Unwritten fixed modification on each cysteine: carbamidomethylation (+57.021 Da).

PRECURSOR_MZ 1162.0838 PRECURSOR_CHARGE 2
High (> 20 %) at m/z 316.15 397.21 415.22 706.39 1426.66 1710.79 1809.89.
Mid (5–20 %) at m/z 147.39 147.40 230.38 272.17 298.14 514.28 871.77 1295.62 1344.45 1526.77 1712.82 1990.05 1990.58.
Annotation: {"272.17": "y2+", "298.14": "b3-H2O+", "316.15": "b3+", "397.21": "b4-H2O+", "415.22": "b4+", "514.28": "b5+", "706.39": "y6+", "1295.62": "y12+", "1426.66": "y13+", "1710.79": "y16+", "1809.89": "y17+"}
Putative IDs:
1) VDTVVVGQVMSASQTDGIYTPR - highly likely, 90%
Modified residues: none | Elemental formula: C99H163N27O35S | Calculated monoisotopic mass: 2322.1526 Da | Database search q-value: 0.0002 | Source protein: 3-ketoacyl-CoA thiolase, mitochondrial (LOC113502224, A0A7E5WFP5) | Taxon: Trichoplusia ni | Neutral mass: 2322.153 Da | Stretches of unproven order: V1-T3, G7-V9, S11-D16, G17-T20, P21-R22

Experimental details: The study's record names Spodoptera frugiperda and Trichoplusia ni. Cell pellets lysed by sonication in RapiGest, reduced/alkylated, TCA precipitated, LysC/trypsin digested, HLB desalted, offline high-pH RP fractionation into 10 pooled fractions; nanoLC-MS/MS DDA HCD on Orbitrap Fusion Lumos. Proteolysis: trypsin. These are deconvoluted peaks, so an ion of higher charge, the precursor included, can appear at its 1+ m/z.